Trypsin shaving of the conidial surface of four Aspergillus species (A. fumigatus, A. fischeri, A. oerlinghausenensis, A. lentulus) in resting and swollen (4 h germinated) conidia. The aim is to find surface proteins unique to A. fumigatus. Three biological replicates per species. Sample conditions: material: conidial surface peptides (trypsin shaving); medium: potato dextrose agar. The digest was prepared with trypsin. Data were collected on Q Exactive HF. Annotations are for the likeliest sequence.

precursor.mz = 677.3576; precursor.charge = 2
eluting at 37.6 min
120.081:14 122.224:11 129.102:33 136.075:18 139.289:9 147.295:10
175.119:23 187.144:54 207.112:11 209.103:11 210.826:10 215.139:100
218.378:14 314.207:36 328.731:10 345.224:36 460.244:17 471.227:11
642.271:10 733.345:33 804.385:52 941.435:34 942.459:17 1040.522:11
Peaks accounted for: y1+ +R (175.119) | y3+ +LG (345.224) | y4+ +D (460.244) | y7+ +GTD (733.345) | y8+ +A (804.385) | y9+ +H (941.435) | y9++ (471.227) | y10+ +V (1040.522) | b2+ +TL (215.139) | b3+ +V (314.207) | a2+ (187.144) | internal HA (209.103)
Best hit: TLVVHAGTDDLGR
Match confidence: near certain
Mods: none | Molecular formula: C57H96N18O20 | Monoisotopic mass: 1352.7048 Da | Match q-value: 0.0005